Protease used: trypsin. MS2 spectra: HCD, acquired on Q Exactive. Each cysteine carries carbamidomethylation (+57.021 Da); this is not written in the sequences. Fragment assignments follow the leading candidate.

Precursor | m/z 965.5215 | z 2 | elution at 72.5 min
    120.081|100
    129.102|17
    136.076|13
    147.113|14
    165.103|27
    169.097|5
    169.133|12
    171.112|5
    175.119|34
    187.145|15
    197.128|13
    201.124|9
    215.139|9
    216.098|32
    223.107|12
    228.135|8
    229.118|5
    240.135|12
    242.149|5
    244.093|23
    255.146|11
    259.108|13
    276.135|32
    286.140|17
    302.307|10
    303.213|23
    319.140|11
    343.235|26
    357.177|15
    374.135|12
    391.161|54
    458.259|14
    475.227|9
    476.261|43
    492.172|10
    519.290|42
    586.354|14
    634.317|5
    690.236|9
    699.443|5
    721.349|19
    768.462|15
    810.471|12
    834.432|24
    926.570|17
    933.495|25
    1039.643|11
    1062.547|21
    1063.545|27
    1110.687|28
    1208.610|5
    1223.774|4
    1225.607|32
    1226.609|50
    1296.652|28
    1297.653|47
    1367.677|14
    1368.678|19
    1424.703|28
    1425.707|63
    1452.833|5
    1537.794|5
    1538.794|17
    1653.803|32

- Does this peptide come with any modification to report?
  No modification to report.

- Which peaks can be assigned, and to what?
  y1 +K = 147.113, y3 +PV = 343.235, y4 +D = 458.259, y5 +K = 586.354, y6 +L = 699.443, y8 +VQ = 926.570, y9 +L = 1039.643, y10 +A = 1110.687, y11 +I = 1223.774, y13 +ND = 1452.833, b2 +TN = 216.098, y1-18 = 129.102, y7-17 = 810.471, b6-17 = 690.236, FDND internal = 492.172, immonium F = 120.081

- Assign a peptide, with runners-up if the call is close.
  TNFDNDIALVQLKDPVK - almost certain
Another precursor seems to contribute: FQDLGAAYEVLSDSEKR (2+, m/z 964.47): y1 = 175.119, b2 = 276.135, y2 = 303.213, b3 = 391.161, y4 = 519.290, y5 = 634.317, y6 = 721.349, y7 = 834.432, y8 = 933.495, y9 = 1062.547, y10 = 1225.607, y12 = 1367.677, y13 = 1424.703, y14 = 1537.794